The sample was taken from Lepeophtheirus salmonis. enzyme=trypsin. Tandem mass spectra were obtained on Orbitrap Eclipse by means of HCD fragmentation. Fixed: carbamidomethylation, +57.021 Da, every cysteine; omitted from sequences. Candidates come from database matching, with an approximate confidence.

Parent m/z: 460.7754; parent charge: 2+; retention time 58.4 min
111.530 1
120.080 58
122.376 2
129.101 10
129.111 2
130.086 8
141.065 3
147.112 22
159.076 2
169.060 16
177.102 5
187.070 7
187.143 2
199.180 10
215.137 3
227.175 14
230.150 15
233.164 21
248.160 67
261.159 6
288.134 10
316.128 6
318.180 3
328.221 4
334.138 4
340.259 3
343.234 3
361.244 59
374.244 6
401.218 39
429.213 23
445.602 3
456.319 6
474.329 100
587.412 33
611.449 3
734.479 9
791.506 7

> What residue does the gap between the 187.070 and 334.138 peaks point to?
Peak-to-peak difference 147.068; matches phenylalanine (F), residue mass 147.068.

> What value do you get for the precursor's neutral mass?
919.536 Da, obtained as 2 × (m/z − 1.00728).

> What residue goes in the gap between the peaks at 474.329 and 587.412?
Gap 113.083: leucine or isoleucine (L/I), residue mass 113.084.

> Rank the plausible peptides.
EGFILLTK
Assignment confidence: secure
Not ruled out: none

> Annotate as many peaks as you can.
y1 147.11; y2 248.16; y3 361.24; y4 474.33; y5 587.41; y6 734.48; y7 791.51; b2 187.07; b3 334.14; y1-H2O 129.10; y1-NH3 130.09; y2-H2O 230.15; y3-H2O 343.23; y4-H2O 456.32; b2-H2O 169.06; b3-H2O 316.13; b4-H2O 429.21; a2 159.08; LT-CO internal 187.14; IL-CO internal 199.18; LT internal 215.14; IL internal 227.18; FI-CO internal 233.16; FI internal 261.16; GFI internal 318.18; LLT internal 328.22; ILL internal 340.26; FIL internal 374.24; immonium F 120.08

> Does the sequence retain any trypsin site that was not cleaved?
No.

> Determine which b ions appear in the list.
b2 and b3.